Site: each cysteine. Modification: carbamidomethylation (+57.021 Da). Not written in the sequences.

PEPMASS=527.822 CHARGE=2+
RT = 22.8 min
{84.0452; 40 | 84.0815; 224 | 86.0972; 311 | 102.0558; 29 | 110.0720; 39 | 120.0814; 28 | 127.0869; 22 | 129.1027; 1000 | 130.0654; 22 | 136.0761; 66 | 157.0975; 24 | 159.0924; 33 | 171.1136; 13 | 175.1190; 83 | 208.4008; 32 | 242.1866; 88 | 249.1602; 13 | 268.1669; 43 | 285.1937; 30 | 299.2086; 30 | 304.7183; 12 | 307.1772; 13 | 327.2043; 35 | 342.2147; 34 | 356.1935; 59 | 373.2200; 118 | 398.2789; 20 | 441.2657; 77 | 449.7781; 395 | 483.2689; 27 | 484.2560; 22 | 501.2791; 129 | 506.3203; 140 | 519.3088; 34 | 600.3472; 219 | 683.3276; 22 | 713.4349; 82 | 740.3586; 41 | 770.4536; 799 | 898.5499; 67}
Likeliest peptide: (+43.01)-IKGLVQPTR (prob. 0.90)
Theoretical neutral mass: 1053.6295 Da | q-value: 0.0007 | Taxon: Schistosoma japonicum | Order taken from the database: P7-T8
Identified fragments:
84.0452 immonium Q-NH3
84.0815 immonium K-NH3
86.0972 immonium L/I
129.1027 a(1)
157.0975 b(1)
171.1136 internal GL
175.1190 y(1)
268.1669 b(2)-NH3
285.1937 b(2)
299.2086 internal KGL
342.2147 b(3)
356.1935 y(3)-NH3
373.2200 y(3)
398.2789 internal KGLV
441.2657 y(8)-NH3++
449.7781 y(8)++
483.2689 y(4)-H2O
484.2560 y(4)-NH3
501.2791 y(4)
519.3088 parent-NH3++
600.3472 y(5)
713.4349 y(6)
770.4536 y(7)
898.5499 y(8)

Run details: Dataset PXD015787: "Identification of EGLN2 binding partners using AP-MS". The sample derives from Homo sapiens. Sample details: material: cell lysate GST pull-down; extract: GST affinity purification, tryptic peptides. The protease used was trypsin. Mass spectrometer Q Exactive, fragmentation HCD.